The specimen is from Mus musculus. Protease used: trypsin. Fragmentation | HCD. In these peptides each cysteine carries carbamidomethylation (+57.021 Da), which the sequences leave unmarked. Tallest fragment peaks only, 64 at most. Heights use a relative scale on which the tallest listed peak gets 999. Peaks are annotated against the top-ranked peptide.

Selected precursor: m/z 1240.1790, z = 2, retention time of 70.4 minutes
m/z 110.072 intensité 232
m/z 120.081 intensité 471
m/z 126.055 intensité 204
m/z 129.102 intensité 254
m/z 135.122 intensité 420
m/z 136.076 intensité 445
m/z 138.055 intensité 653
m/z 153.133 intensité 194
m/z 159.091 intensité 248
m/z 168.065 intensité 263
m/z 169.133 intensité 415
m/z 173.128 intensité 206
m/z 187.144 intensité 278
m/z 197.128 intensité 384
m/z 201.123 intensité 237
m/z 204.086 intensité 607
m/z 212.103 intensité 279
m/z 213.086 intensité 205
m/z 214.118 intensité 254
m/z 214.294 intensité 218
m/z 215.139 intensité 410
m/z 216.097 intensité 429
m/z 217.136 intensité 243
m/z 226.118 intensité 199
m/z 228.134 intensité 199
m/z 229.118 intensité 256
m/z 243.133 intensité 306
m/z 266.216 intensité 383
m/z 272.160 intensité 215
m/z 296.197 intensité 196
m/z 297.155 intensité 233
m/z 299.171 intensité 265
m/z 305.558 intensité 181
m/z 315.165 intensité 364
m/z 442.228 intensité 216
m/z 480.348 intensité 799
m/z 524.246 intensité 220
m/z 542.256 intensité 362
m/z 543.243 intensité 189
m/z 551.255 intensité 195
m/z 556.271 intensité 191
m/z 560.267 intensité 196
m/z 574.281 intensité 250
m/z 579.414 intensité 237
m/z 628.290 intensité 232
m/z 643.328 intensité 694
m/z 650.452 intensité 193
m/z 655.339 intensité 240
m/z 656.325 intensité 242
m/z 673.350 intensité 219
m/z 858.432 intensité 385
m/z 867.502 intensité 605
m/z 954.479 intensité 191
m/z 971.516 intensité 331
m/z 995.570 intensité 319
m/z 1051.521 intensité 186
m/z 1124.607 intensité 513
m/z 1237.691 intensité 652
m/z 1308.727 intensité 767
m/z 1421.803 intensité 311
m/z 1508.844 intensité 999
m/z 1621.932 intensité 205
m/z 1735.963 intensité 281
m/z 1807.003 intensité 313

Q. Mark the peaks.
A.
135.12	y1-18
153.13	y1
173.13	IS-28 internal
187.14	TL-28 internal
197.13	TL-18 internal
201.12	IS internal
214.12	b2
215.14	TL internal
216.10	NT internal
228.13	NI internal
243.13	LE internal
266.22	y2
272.16	SAL internal
297.16	b3-18
299.17	LAN internal
315.17	b3
442.23	ALEQ internal
480.35	y4
542.26	b6-18
543.24	b6-17
560.27	b6
579.41	y5
650.45	y6
655.34	b7-18
656.33	b7-17
673.35	b7
858.43	b9
867.50	y8
954.48	b10-17
971.52	b10
995.57	y9
1124.61	y10
1237.69	y11
1308.73	y12
1421.80	y13
1508.84	y14
1621.93	y15
1735.96	y16
1807.00	y17

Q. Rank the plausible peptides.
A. VNTSSALANISLALEQGCAVTLLK[Label:13C(6)]
Chance of being right: 99%